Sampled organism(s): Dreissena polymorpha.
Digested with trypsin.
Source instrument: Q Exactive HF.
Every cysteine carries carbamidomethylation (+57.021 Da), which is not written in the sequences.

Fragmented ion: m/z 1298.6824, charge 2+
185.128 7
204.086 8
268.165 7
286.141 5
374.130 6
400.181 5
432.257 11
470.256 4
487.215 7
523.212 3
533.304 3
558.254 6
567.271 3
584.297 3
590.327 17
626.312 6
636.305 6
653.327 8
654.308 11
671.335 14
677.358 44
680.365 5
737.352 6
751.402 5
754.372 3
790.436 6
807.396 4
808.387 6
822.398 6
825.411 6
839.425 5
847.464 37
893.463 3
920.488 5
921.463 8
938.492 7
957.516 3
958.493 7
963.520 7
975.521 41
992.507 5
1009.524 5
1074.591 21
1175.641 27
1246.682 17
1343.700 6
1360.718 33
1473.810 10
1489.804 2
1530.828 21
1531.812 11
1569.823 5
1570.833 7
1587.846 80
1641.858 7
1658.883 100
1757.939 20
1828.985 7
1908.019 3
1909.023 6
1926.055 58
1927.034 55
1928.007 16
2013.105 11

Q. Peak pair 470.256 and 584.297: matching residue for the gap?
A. Observed difference: 114.041. Matching residue: asparagine (N). Residue mass: 114.043.

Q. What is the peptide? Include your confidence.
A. LALGDNSPAVAGGLNATVQGISGTGSLR
Est. probability: 99%

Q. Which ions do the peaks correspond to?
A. 185.13 (b2); 268.17 (int. PAV); 286.14 (int. LGD); 374.13 (int. GDNS); 400.18 (int. LGDN); 432.26 (y4); 470.26 (b5); 533.30 (y5); 567.27 (b6-NH3); 584.30 (b6); 590.33 (y6); 653.33 (b7-H2O); 654.31 (b7-NH3); 671.34 (b7); 677.36 (y7); 790.44 (y8); 822.40 (b9-NH3); 839.43 (b9); 847.46 (y9); 920.49 (b10-H2O); 921.46 (b10-NH3); 938.49 (b10); 957.52 (y10-H2O); 958.49 (y10-NH3); 963.52 (y21++); 975.52 (y10); 992.51 (b11-NH3); 1009.52 (b11); 1074.59 (y11); 1175.64 (y12); 1246.68 (y13); 1343.70 (y14-NH3); 1360.72 (y14); 1473.81 (y15); 1530.83 (y16); 1569.82 (y17-H2O); 1570.83 (y17-NH3); 1587.85 (y17); 1641.86 (y18-NH3); 1658.88 (y18); 1757.94 (y19); 1828.99 (y20); 1908.02 (y21-H2O); 1909.02 (y21-NH3); 1926.06 (y21)

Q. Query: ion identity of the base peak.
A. The ion y18 gives the peak at m/z 1658.883; it corresponds to the last 18 residues (AGGLNATVQGISGTGSLR), charge 1+.

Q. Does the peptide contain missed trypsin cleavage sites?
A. Missed cleavages: none.

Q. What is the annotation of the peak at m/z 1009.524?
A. m/z 1009.524 is assigned as b11, that is, the first 11 residues (LALGDNSPAVA), charge 1+.

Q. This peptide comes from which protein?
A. Aspartate aminotransferase (DPMN_173417, A0A9D4E5F0), residues 112 to 139.